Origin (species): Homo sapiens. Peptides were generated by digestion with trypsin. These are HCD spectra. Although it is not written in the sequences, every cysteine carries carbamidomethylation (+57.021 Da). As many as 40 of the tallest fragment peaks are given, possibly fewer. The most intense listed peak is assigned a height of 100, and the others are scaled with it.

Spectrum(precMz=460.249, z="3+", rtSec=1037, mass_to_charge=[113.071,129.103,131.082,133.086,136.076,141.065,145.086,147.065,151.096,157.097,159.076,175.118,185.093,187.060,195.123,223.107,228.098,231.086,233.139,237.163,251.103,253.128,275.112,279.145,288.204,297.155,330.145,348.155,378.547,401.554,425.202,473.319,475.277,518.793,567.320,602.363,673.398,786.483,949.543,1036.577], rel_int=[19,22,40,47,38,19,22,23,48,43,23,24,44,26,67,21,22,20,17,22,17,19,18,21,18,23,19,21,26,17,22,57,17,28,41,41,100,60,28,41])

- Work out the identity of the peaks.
  175.118 = y1 +R | 288.204 = y2 +I | 473.319 = y4 +GK | 237.163 = y4++ | 602.363 = y5 +E | 673.398 = y6 +A | 786.483 = y7 +L | 949.543 = y8 +Y | 475.277 = y8++ | 1036.577 = y9 +S | 518.793 = y9++ | 567.320 = y10++ +P | 378.547 = y10+++ | 159.076 = b2 +AS | 141.065 = b2-H2O | 228.098 = b3-H2O | 131.082 = a2 | 157.097 = SP-CO internal | 185.093 = SP internal | 223.107 = SY-CO internal | 251.103 = SY internal | 330.145 = PSY-H2O internal | 348.155 = PSY internal | 136.076 = imm Y

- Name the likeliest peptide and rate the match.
  ASSPSYLAEGKIR (very high, 99%)